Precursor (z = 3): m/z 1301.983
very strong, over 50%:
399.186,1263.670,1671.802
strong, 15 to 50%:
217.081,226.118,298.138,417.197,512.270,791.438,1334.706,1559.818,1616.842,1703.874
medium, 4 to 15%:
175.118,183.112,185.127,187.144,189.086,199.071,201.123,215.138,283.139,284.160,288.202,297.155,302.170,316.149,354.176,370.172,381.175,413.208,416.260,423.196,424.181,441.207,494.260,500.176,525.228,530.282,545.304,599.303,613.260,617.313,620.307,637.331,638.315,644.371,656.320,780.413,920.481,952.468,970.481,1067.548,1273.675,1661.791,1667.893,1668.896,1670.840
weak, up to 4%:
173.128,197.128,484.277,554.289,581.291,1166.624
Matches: {"[Gln->pyro-Glu]-QRC[Carbamidomethyl]PPGVVPAC[Carbamidomethyl]HNSKDTVTISGPQAPVFEFVEQLR": "highly likely, 90%"}
Chemical formula: C171H267N49O52S2; Intensity explained: 60%; Cleavages seen: 15 of 34; Protein: Fatty acid synthase (FASN, P49327); Order not fixed by the main ion series: Q1-P4, P5-I20, P23-Q24
Marked peaks: {"175.12": "y1", "288.20": "y2", "416.26": "y3", "545.30": "y4", "644.37": "y5", "791.44": "y6", "920.48": "y7", "1067.55": "y8", "1166.62": "y9", "1263.67": "y10", "1334.71": "y11", "1559.82": "y13", "780.41": "y13++", "1616.84": "y14", "1703.87": "y15", "525.23": "b4", "381.18": "b7-NH3++", "173.13": "TV-CO internal", "183.11": "TV-H2O internal", "187.14": "TI-CO internal", "189.09": "DT-CO internal", "197.13": "VP internal", "199.07": "DT-H2O internal", "201.12": "TV internal", "215.14": "TI internal", "217.08": "DT internal", "226.12": "PQ internal", "283.14": "GPQ internal", "284.16": "TVT-H2O internal", "297.16": "PQA internal", "298.14": "DTV-H2O internal", "302.17": "TVT internal", "316.15": "DTV internal", "354.18": "GPQA internal", "370.17": "SGPQ internal", "417.20": "DTVT internal", "620.31": "PVFEF internal"}

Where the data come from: Source organism: Homo sapiens. Recorded for this sample: material: breast tumour tissue (FFPE) spiked with super-SILAC mix. Protein digestion was performed with trypsin. The peptide ions were fragmented by HCD.